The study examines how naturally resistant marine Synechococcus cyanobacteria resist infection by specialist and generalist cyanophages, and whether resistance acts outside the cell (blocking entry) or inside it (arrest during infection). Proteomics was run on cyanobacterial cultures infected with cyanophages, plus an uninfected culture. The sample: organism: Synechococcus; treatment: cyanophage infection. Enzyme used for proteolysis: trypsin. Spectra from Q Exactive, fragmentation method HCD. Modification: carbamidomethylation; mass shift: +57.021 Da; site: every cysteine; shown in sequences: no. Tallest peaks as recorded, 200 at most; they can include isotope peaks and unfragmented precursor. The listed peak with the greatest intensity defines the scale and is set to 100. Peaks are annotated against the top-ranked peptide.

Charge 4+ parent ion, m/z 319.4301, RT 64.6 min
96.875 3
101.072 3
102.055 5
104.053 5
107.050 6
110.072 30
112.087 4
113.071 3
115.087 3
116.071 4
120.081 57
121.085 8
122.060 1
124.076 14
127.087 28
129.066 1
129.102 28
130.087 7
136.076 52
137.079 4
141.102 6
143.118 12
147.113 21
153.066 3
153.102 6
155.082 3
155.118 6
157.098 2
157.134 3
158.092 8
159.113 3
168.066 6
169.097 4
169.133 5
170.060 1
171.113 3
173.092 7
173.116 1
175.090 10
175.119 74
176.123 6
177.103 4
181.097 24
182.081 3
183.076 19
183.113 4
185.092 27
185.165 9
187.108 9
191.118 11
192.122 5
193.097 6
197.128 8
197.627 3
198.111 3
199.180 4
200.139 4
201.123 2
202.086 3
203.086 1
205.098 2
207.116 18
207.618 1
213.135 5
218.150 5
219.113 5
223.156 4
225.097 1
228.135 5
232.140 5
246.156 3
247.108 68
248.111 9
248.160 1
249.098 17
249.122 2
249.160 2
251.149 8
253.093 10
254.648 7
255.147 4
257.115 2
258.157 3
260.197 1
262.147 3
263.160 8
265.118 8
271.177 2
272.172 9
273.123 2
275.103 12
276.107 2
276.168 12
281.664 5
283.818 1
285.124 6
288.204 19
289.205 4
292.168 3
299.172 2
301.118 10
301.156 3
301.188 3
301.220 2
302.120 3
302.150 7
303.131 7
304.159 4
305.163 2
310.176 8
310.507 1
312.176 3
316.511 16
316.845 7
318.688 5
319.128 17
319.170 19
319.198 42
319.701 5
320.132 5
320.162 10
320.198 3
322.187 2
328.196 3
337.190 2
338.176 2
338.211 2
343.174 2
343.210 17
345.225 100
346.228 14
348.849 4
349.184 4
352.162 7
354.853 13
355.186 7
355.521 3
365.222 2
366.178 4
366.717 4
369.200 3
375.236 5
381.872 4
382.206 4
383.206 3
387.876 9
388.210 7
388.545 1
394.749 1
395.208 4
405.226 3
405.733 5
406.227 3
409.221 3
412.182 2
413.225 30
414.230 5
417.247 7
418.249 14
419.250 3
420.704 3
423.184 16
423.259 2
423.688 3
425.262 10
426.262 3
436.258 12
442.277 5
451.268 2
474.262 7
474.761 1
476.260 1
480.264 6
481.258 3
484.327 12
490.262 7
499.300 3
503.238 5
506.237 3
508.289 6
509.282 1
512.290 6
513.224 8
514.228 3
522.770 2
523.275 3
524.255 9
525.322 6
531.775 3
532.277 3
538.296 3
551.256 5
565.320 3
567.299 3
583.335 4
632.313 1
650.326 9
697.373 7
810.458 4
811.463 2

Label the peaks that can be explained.
175.119 y1+, 276.168 y2+, 413.225 y3+, 207.116 y3++, 512.290 y4+, 583.335 y5+, 292.168 y5++, 697.373 y6+, 810.458 y7+, 405.733 y7++, 474.262 y8++, 316.511 y8+++, 531.775 y9++, 354.853 y9+++, 387.876 y10+++, 382.206 b7++, 158.092 y1-NH3+, 258.157 y2-H2O+, 198.111 y3-H2O++, 565.320 y5-H2O+, 522.770 y9-H2O++, 310.176 b3-H2O+, 338.176 b6-NH3++, 185.165 a2+, 299.172 LNA internal, 352.162 VDH internal, 366.178 DHL internal, 409.221 AVHT internal, 110.072 Imm-H, 112.087 Imm-R-NH3, 176.123 y1+ 13C, 207.618 y3++ 13C, 316.845 y8+++ 13C, 355.186 y9+++ 13C, 355.521 y9+++ 13C2, 388.210 y10+++ 13C, 388.545 y10+++ 13C2, 414.230 y3+ 13C, 474.761 y8++ 13C, 532.277 y9++ 13C, 811.463 y7+ 13C

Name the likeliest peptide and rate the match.
LVDHLNAVHTR (prob. 99%)

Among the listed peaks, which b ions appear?
b7.

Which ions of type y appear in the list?
y1, y2, y3, y4, y5, y6, y7, y8, y9 and y10.